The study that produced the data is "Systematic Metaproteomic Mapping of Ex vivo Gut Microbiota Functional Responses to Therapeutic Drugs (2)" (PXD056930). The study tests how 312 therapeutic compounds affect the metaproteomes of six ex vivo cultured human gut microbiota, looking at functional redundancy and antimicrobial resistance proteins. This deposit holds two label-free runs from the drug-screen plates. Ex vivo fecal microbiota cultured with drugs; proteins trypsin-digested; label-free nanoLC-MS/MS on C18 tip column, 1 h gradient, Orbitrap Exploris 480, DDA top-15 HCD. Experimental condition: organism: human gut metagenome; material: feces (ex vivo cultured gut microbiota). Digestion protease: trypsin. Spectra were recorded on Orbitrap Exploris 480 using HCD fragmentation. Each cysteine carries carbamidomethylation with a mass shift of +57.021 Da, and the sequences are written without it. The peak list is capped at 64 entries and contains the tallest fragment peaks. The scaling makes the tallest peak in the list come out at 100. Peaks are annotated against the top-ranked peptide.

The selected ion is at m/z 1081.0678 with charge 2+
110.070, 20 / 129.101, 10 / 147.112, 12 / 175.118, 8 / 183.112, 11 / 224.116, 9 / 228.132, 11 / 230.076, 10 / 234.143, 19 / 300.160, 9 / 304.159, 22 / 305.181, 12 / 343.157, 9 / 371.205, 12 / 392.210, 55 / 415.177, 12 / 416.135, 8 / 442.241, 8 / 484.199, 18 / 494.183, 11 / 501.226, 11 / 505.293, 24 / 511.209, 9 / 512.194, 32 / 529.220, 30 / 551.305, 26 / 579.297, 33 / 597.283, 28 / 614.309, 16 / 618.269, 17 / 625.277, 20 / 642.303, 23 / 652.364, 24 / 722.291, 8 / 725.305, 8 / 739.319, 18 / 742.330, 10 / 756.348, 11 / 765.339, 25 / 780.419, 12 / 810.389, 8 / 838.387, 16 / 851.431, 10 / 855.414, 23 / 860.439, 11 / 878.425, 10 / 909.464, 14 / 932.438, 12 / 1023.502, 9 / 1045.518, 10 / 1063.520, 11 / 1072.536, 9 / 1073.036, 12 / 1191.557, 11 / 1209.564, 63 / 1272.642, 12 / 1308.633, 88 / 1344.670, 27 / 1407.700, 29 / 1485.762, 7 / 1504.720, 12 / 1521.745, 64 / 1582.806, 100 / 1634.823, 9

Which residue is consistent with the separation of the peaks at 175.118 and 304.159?
That is a gap of 129.041, so it matches glutamate (E) (residue mass 129.043).

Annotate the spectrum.
175.118 (y1 +R), 304.159 (y2 +E), 932.438 (y8), 1045.518 (y9 +I), 1272.642 (y11 +NI), 1485.762 (y13 +NV), 1582.806 (y14 +P), 860.439 (y15^2 +H), 371.205 (b3 +WLA), 442.241 (b4 +A), 579.297 (b5 +H), 851.431 (y15-H2O^2), 551.305 (a5), 1072.536 (precursor-NH3^2), 110.070 (imm H), 1073.036 (precursor-NH3^2 isotope)

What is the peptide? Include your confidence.
WLAAHPNVNIIIQGNTDER
Confidence: very likely
Another precursor seems to contribute: LGEDNINVVEGNEQFISASK [z=2] - 147.112 (y1), 234.143 (y2), 305.181 (y3), 392.210 (y4), 415.177 (b4), 505.293 (y5), 529.220 (b5), 642.303 (b6), 652.364 (y6), 756.348 (b7), 780.419 (y7), 855.414 (b8), 909.464 (y8), 1023.502 (y9), 1209.564 (y11), 1308.633 (y12), 1407.700 (y13), 1521.745 (y14), 1634.823 (y15)